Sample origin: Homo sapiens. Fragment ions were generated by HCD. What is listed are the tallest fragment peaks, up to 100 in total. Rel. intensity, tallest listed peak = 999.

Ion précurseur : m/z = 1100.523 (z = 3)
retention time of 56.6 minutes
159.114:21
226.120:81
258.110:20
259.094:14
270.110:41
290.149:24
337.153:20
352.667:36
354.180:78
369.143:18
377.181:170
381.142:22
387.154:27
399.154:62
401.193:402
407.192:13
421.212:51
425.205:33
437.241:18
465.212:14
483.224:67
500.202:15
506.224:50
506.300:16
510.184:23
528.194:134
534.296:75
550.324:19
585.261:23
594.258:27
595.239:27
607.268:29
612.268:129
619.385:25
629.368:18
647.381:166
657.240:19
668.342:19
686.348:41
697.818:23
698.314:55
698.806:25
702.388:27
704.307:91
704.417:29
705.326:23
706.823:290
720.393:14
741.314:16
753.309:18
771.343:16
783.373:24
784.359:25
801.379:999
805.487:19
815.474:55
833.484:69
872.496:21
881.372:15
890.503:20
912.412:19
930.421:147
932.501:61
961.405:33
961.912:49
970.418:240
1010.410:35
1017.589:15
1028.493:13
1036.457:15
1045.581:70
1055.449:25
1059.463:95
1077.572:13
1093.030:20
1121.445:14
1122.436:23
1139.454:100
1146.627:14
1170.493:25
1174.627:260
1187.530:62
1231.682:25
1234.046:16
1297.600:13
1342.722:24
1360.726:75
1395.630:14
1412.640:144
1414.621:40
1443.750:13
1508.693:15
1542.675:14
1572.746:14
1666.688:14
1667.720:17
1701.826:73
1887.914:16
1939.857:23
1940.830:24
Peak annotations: 290.149 [y2] | 377.181 [y3] | 506.224 [y4] | 607.268 [y5] | 352.667 [y6 2+] | 801.379 [y7] | 401.193 [y7 2+] | 930.421 [y8] | 1059.463 [y9] | 1187.530 [y10] | 1412.640 [y12] | 706.823 [y12 2+] | 771.343 [y13 2+] | 970.418 [y17 2+] | 1234.046 [y22 2+] | 1508.693 [y27 2+] | 720.393 [b7] | 833.484 [b8] | 890.503 [b9] | 1231.682 [b12] | 1360.726 [b13] | 1887.914 [b18] | 783.373 [y7-H2O] | 784.359 [y7-NH3] | 912.412 [y8-H2O] | 1170.493 [y10-NH3] | 585.261 [y10-H2O 2+] | 697.818 [y12-H2O 2+] | 698.314 [y12-NH3 2+] | 961.405 [y17-H2O 2+] | 961.912 [y17-NH3 2+] | 702.388 [b7-H2O] | 815.474 [b8-H2O] | 872.496 [b9-H2O] | 1342.722 [b13-H2O] | 159.114 [a2] | 805.487 [a8] | 226.120 [internal-PQ] | 258.110 [internal-QE] | 259.094 [internal-EE] | 270.110 [internal-PGD] | 354.180 [internal-PQQ] | 369.143 [internal-QEE-H2O] | 387.154 [internal-QEE] | 399.154 [internal-EPGD] | 421.212 [internal-PPPE] | 425.205 [internal-EPPT] | 437.241 [internal-PPEL] | 483.224 [internal-EPQQ] | 528.194 [internal-PGDEE] | 534.296 [internal-PPPEL] | 550.324 [internal-PPELI] | 612.268 [internal-PQQEE] | 647.381 [internal-PPPELI] | 668.342 [internal-PPTESR]
Possible peptides:
#1 SVPPPELIGPMLEPGDEEPQQEEPPTESRD: 99%
Calculated mass: 3298.5187 Da
Bond coverage: 17 of 29
Precursor neutral mass: 3298.547 Da
Order taken from the database: S1-P3, P4-L7, P10-L12, P14-E17, P19-Q20, R29-D30